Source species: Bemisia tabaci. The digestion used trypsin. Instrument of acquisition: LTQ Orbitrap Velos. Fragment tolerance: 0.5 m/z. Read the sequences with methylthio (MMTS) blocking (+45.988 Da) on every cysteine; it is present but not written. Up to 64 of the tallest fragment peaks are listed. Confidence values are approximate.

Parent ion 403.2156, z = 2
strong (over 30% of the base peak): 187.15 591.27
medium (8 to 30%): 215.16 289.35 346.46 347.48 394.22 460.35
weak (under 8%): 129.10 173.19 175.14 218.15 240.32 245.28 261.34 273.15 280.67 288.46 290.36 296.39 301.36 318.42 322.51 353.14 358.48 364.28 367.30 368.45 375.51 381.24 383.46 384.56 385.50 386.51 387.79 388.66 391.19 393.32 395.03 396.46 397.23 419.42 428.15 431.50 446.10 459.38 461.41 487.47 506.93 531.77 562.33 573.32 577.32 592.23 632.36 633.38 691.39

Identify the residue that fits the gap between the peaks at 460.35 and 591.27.
Observed 130.92, residue mass 131.04, matched to methionine (M).

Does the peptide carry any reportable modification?
No reportable modification.

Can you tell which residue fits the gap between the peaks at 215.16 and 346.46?
Between the peaks lies a gap of 131.30, matching methionine (M), for which the residue mass is 131.04.

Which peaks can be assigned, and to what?
175.14: y1
347.48: y3
460.35: y4
591.27: y5
296.39: y5++
215.16: b2
346.46: b3
459.38: b4
187.15: a2
318.42: a3
394.22: precursor-H2O++
461.41: y4 M+1
592.23: y5 M+1

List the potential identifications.
TLMIGDR (secure, 99%)

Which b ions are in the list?
b2, b3 and b4.

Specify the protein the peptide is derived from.
Phosphoglycolate phosphatase (BEMITA_LOCUS4684, A0A9P0A3B6), residues 240 to 246.

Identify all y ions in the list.
y1, y3, y4 and y5.

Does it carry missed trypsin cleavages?
Count: 0.